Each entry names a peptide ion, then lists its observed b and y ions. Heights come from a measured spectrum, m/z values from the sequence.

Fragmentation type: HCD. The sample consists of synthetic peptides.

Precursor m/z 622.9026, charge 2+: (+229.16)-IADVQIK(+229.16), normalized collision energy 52
343.25, 49 "b1" | 376.28, 37 "y1" |
414.29, 21 "b2" | 489.36, 13 "y2" |
529.32, 100 "b3" | 617.42, 4 "y3" |
628.39, 11 "b4" | 716.49, 3 "y4" |
756.45, 5 "b5"

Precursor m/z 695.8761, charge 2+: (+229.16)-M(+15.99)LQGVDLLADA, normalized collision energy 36
205.08, 6 "y2" | 276.12, 1 "y3" |
377.21, 4 "b1" | 490.29, 8 "b2" |
618.35, 23 "b3" | 675.37, 19 "b4" |
774.44, 8 "b5" | 889.47, 100 "b6" |
1002.55, 40 "b7" | 1115.63, 2 "b8"

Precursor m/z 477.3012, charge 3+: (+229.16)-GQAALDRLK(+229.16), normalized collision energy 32
287.19, 5 "b1" | 323.23, 100 "y3^2" |
376.28, 71 "y1" | 415.25, 19 "b2" |
471.27, 38 "b7^2" | 472.81, 5 "y6^2" |
486.29, 48 "b3" | 489.36, 57 "y2" |
527.81, 5 "b8^2" | 557.32, 57 "b4" |
572.36, 5 "y8^2" | 670.41, 14 "b5" |
785.44, 33 "b6"

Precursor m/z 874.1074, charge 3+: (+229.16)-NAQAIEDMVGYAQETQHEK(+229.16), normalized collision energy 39
321.69, 29 "y3^2" | 344.21, 26 "b1" |
376.28, 100 "y1" | 415.25, 22 "b2" |
436.25, 6 "y5^2" | 505.32, 77 "y2" |
543.31, 14 "b3" | 600.31, 9 "y8^2" |
614.35, 38 "b4" | 642.38, 87 "y3" |
727.43, 26 "b5" | 770.44, 19 "y4" |
856.47, 9 "b6" | 871.48, 38 "y5" |
971.50, 46 "b7" | 1000.53, 18 "y6" |
1102.54, 15 "b8" | 1103.54, 45 "y17^2" |
1128.58, 8 "y7" | 1199.62, 14 "y8" |
1201.61, 10 "b9" | 1258.63, 12 "b10" |
1419.71, 15 "y10"

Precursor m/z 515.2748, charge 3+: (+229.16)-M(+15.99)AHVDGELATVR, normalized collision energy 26
175.12, 11 "y1" | 274.19, 2 "y2" |
293.15, 94 "b3^2" | 342.69, 38 "b4^2" |
375.24, 11 "y3" | 377.21, 1 "b1" |
400.20, 60 "b5^2" | 428.71, 14 "b6^2" |
446.27, 34 "y4" | 448.24, 5 "b2" |
480.26, 7 "y9^2" | 493.23, 51 "b7^2" |
548.79, 2 "y10^2" | 549.78, 19 "b8^2" |
559.36, 35 "y5" | 584.31, 3 "y11^2" |
585.30, 53 "b3" | 635.82, 4 "b10^2" |
684.37, 2 "b4" | 688.40, 10 "y6" |
745.42, 50 "y7" | 860.45, 100 "y8" |
959.52, 25 "y9"

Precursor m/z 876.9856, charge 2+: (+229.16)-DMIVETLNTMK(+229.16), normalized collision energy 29
345.20, 50 "b1" | 376.28, 100 "y1" |
476.24, 50 "b2" | 589.32, 100 "b3" |
688.39, 100 "b4" | 722.41, 50 "y4" |
817.43, 50 "b5" | 936.54, 50 "y6" |
1065.58, 50 "y7" | 1164.65, 50 "y8"